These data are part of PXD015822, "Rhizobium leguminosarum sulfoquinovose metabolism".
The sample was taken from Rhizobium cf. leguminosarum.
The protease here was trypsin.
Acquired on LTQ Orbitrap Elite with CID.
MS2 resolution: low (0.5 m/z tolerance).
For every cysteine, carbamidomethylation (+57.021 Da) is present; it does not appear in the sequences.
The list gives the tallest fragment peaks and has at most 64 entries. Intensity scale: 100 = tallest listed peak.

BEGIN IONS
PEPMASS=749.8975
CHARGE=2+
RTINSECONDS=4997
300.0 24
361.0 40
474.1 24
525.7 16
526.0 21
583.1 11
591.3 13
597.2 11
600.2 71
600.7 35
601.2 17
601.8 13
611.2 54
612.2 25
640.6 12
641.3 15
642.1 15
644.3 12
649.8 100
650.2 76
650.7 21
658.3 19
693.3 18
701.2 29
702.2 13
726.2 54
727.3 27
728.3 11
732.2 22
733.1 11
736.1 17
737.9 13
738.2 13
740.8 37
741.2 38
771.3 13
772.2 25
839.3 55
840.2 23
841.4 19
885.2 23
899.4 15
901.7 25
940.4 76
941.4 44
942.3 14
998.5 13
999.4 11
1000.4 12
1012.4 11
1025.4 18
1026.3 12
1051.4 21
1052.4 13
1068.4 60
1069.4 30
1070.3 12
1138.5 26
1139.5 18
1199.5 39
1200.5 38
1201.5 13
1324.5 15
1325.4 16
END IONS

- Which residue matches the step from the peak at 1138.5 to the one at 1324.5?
  Spacing 186.0 -> tryptophan (W), residue mass 186.1.

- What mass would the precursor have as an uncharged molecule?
  First m/z − 1.00728, then × 2: 1497.780 Da.

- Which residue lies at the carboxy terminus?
  R, arginine.

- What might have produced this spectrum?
  SIVMQTLDHLWR (99%)

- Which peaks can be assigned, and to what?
  y10++ (649.8); y7 (940.4); y9++ (600.2); y8 (1068.4); y6 (839.3); y4 (611.2); y5 (726.2); y7 isotope (941.4); y2 (361.0); y9 (1199.5); precursor-H2O++ (741.2); y8 isotope (1069.4); y5 isotope (727.3); b10 (1138.5); y4 isotope (612.2); b3 (300.0); y3 (474.1); y6 isotope (840.2); y8-NH3 (1051.4); b10 isotope (1139.5); b9 (1025.4); b11 isotope (1325.4); b11 (1324.5); b6-H2O (642.1); y8-NH3 isotope (1052.4); b9 isotope (1026.3)